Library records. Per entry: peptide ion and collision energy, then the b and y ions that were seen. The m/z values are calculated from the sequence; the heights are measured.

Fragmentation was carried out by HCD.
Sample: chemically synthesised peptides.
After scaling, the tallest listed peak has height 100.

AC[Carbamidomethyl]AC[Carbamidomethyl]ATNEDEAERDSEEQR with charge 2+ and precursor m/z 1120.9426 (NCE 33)
648.295 100.0 y5
624.776 90.3 y10 2+
303.178 84.2 y2
175.119 29.5 y1
1248.545 29.2 y10
432.220 26.9 y3
1593.590 25.9 b14
682.290 25.2 y11 2+
763.322 24.0 y6
1119.503 18.6 y9
993.340 18.2 b9
303.112 18.0 b3
919.423 17.1 y7
232.075 16.6 b2
1005.409 16.5 y17 2+
463.143 11.4 b4
560.255 11.3 y9 2+
878.313 10.5 b8
889.875 10.3 y15 2+
969.890 9.6 y16 2+
746.811 9.2 y12 2+
1085.424 9.2 y18 2+
854.356 5.7 y14 2+
534.180 5.6 b5
561.263 5.1 y4
749.271 4.6 b7
635.228 4.3 b6
803.832 4.1 y13 2+
1809.665 3.4 b16

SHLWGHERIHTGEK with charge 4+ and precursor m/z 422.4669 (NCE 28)
225.098 100.0 b2
582.299 87.2 y10 2+
488.257 67.8 y12 3+
147.113 53.9 y1
675.339 46.4 y11 2+
485.259 46.3 y8 2+
553.789 31.5 y9 2+
434.225 26.6 y4
514.252 25.5 b13 3+
369.528 24.8 y9 3+
581.283 21.8 b5
338.182 21.6 b3
333.177 16.7 y3
471.237 16.4 b12 3+
533.943 14.1 y13 3+
502.246 12.0 b8 2+
418.548 11.3 b10 3+
524.262 11.0 b4
558.789 10.6 b9 2+
388.535 10.0 y10 3+
359.675 9.7 b6 2+
167.092 9.5 y3 2+
571.283 8.5 y5
335.167 7.1 b8 3+

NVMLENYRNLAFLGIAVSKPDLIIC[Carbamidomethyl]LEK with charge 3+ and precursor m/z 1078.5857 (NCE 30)
1100.602 100.0 y9
659.832 36.5 b11 2+
1318.657 34.3 b11
214.119 31.9 b2
549.270 30.6 y4
1315.729 25.5 y11
345.159 23.7 b3
662.354 22.7 y5
624.314 22.5 b10 2+
733.366 20.1 b12 2+
818.419 19.9 b14 2+
147.113 19.6 y1
1465.726 19.6 b12
1485.834 18.9 y13
1414.797 14.1 y12
276.155 13.9 y2
888.522 12.2 y7
1173.617 11.9 b21 2+
1228.697 11.3 y10
389.239 11.0 y3
1578.810 11.0 b13
567.772 9.3 b9 2+
1635.831 8.9 b14
614.852 8.2 y10 2+
458.243 7.5 b4
701.329 7.1 b6

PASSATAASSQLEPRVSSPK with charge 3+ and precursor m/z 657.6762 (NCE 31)
901.966 100.0 y18 2+
779.415 72.3 y15 2+
169.097 57.9 b2
770.452 56.0 y7
937.484 44.4 y19 2+
693.373 39.1 y13 2+
728.891 38.8 y14 2+
814.934 32.3 y16 2+
858.450 29.2 y17 2+
244.166 27.6 y2
256.129 26.3 b3
657.854 26.1 y12 2+
899.495 20.8 y8
1314.701 19.2 y12
1012.579 17.7 y9
614.338 13.1 y11 2+
1227.669 13.1 y11
1385.738 12.2 y13
385.730 9.7 y7 2+
343.161 9.1 b4
414.198 8.9 b5
1140.637 7.9 y10
331.198 5.9 y3
515.246 5.5 b6
586.283 5.0 b7
147.113 4.9 y1
1456.775 2.9 y14
570.822 1.5 y10 2+

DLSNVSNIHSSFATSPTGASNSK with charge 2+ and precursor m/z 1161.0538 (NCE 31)
761.379 100.0 y8
1478.687 61.3 y15
1341.628 50.3 y14
848.411 43.0 y9
435.220 38.8 y4
529.262 34.2 b5
1020.496 30.9 y11
843.421 29.9 b8
980.480 29.1 b9
949.458 26.7 y10
563.278 25.8 y6
229.118 25.0 b2
1372.649 22.6 b13
1254.596 22.4 y13
430.193 19.7 b4
1167.564 19.4 y12
896.927 17.9 y18 2+
234.145 17.8 y2
1792.846 17.0 y18
348.188 15.2 y3
506.257 14.1 y5
1473.697 14.1 b14
1067.512 13.2 b10
730.337 12.7 b7
1591.771 12.0 y16
1046.998 11.8 y21 2+
1560.729 11.8 b15
1003.482 11.7 y20 2+
664.326 11.4 y7
616.294 11.4 b6
739.847 11.0 y15 2+
1103.540 9.9 y22 2+
946.461 9.4 y19 2+
1301.612 9.3 b12
853.411 8.1 y17 2+
316.150 8.0 b3
147.113 8.0 y1
1705.814 7.5 y17
1154.544 7.4 b11